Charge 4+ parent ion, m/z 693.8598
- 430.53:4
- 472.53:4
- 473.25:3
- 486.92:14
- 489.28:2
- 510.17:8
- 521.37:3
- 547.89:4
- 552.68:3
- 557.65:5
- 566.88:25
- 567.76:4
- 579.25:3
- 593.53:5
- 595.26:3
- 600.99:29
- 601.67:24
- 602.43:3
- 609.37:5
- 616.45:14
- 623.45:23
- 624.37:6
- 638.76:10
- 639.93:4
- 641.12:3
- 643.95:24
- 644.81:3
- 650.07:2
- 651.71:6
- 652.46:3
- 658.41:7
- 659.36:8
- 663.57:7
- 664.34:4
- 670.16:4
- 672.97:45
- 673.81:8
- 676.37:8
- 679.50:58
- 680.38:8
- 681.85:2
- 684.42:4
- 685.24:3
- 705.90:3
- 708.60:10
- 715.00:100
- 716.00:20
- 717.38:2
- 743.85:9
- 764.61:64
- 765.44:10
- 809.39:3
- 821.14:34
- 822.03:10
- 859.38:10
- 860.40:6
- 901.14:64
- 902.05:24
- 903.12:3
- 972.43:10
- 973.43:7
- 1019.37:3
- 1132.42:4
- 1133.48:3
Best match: TTHYIGDAIC[Carbamidomethyl]LVAAETPEILEEAKK
Probability: 90%
Formula: C122H198N30O41S; Theoretical neutral mass: 2771.4051 Da; Bonds covered: 9 of 24; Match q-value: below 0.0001
Peak annotations: 486.92 b9++; 566.88 b10++; 600.99 y16+++; 616.45 b5; 623.45 b11++; 638.76 y17+++; 643.95 y11++; 672.97 b12++; 679.50 y12++; 708.60 b13++; 715.00 y13++; 717.38 y6; 743.85 b14++; 764.61 y14++; 821.14 y15++; 859.38 b8; 860.40 b8 isotope; 901.14 y16++; 972.43 b9; 973.43 b9 isotope; 1132.42 b10; 1133.48 b10 isotope

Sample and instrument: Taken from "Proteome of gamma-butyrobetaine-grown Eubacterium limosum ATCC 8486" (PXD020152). The sample originates from Eubacterium limosum. Experimental condition: strain: ATCC 8486; genome: CP019962.1; material: cells; treatment: gamma-butyrobetaine as growth substrate; dose: 50 mM; medium: defined anaerobic low salt medium. Protein cleavage by trypsin. The spectra were recorded on Orbitrap Fusion. Fragment masses are of low resolution, good to about 0.5 m/z.